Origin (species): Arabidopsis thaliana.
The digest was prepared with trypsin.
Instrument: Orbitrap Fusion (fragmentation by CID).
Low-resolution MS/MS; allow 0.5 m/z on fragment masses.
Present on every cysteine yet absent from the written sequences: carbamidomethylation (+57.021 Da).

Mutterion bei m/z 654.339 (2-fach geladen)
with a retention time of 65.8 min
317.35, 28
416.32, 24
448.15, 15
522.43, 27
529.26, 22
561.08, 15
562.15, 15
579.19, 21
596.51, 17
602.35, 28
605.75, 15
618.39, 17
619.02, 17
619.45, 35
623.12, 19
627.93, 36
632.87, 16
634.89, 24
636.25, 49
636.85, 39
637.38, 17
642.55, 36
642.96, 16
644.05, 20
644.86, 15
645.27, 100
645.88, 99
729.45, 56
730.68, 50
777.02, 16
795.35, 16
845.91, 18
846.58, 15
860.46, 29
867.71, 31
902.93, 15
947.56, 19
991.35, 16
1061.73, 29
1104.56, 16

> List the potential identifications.
DMNSMTVLVLGK (almost certain)

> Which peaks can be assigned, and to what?
precursor-H2O²⁺ (645.27) | y7 (729.45) | y8 (860.46) | y10 (1061.73) | y3 (317.35) | y4 (416.32) | y5 (529.26) | b5 (579.19) | y9 (947.56) | b10 (1104.56) | b9 (991.35) | b4 (448.15) | b5-H2O (561.08)

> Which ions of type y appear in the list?
y3, y4, y5, y7, y8, y9 and y10.

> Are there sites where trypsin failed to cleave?
Zero missed sites.

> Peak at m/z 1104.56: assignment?
It is b10 at m/z 1104.56: the first 10 residues (DMNSMTVLVL), charge 1+.